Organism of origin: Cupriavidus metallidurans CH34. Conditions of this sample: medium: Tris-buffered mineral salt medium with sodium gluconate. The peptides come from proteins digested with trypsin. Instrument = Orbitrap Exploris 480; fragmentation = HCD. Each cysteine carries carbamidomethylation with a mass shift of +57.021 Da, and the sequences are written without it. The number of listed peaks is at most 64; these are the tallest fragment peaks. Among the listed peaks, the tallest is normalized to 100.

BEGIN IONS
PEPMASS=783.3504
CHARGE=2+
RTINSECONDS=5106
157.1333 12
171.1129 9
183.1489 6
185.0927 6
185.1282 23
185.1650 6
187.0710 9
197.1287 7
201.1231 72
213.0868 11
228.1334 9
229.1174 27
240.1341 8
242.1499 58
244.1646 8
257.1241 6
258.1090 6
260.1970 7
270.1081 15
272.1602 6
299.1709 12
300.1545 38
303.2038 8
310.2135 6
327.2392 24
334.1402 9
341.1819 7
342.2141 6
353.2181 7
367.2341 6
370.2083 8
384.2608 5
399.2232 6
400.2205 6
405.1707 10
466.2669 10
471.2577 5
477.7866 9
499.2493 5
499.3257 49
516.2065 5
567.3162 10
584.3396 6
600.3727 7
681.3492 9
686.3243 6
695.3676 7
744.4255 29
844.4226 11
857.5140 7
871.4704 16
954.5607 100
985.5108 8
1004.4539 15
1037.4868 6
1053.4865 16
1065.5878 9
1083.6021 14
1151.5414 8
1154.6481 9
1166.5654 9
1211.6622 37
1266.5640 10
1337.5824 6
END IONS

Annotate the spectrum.
201.12 → a2
229.12 → b2
272.16 → a3
300.15 → b3
303.20 → y3
334.14 → internal ADF
341.18 → y6++
466.27 → y4
567.32 → y5
681.35 → y6
844.42 → y7
1004.45 → y8
1151.54 → y9
1266.56 → y10
1337.58 → y11

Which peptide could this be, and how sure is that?
1. DIADFCYNTYGVK [0.99]